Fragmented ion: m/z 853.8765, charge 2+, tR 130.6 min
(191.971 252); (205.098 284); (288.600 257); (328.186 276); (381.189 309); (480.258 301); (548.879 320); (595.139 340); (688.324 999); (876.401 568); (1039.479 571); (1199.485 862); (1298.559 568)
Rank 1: GFGFVC[+57.0215]YSTPEDATR
Assignment confidence: probable, 90%
Elemental formula: C75H107N19O25S
Precursor mass error: -1.3 ppm
Matched intensity: 65%
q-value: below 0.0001
Protein match: Polyadenylate-binding protein (pabA, B8CFU7)
Position in protein: 337-351
Neutral mass: 1705.738 Da
Order not fixed by the main ion series: G1-F2, G3-F4, S8-T9, P10-R15
Labelled peaks: {"688.324": "y6", "876.401": "y8", "1039.479": "y9", "1199.485": "y10", "1298.559": "y11", "205.098": "b2"}

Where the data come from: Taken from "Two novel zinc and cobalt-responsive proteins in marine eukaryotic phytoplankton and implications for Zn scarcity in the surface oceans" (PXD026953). Log-phase biomass pooled from duplicate cultures; SDS/HEPES lysis, DTT/iodoacetamide, magnetic bead (SP3-like) cleanup, overnight trypsin digestion; reverse-phase LC-MS/MS on a Q Exactive, technical triplicate injections, spectral counting. Experimental condition: organism: Thalassiosira pseudonana; strain: CCMP1335; material: whole cells; treatment: zinc added (no cobalt); time: log phase; medium: EDTA-buffered trace metal seawater medium. Cleaved with trypsin. The experiment used Q Exactive as its mass spectrometer.